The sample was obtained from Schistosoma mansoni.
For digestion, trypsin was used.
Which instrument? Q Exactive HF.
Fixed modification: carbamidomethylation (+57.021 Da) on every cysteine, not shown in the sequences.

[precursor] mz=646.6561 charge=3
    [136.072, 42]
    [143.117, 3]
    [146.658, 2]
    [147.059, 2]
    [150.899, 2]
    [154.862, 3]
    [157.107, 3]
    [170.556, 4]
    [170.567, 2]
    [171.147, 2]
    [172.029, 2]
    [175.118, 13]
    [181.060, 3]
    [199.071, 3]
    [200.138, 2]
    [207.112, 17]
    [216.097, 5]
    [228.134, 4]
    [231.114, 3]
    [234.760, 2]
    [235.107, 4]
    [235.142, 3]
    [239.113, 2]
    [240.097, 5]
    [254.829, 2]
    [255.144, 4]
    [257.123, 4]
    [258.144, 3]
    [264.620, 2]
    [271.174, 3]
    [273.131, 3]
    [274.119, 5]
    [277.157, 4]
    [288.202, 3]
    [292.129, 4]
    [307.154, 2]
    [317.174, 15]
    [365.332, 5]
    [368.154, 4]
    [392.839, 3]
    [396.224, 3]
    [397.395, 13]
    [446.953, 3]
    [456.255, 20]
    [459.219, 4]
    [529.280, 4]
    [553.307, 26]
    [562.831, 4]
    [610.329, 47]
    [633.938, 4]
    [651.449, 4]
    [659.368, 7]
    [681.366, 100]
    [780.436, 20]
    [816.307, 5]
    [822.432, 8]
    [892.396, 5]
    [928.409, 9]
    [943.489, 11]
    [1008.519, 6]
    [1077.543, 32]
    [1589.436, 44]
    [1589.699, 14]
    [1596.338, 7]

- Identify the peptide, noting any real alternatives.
  SFQQQFTQYVAGPPSPR (99%)

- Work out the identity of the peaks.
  {"y1-H2O": 157.11, "y1": 175.12, "a2": 207.11, "internal-VAG": 228.13, "b2": 235.11, "y2-NH3": 255.14, "internal-QQ": 257.12, "y5^2+": 277.16, "internal-QY": 292.13, "y4": 456.26, "y5": 553.31, "y6": 610.33, "y7": 681.37, "y8": 780.44, "y9": 943.49}

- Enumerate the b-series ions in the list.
  b2.

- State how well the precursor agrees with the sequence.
  Compared with the calculated m/z (646.6550), the error amounts to +1.7 ppm.

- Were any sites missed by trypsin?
  No missed cleavages.

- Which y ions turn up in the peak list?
  y1, y4, y5, y6, y7, y8 and y9.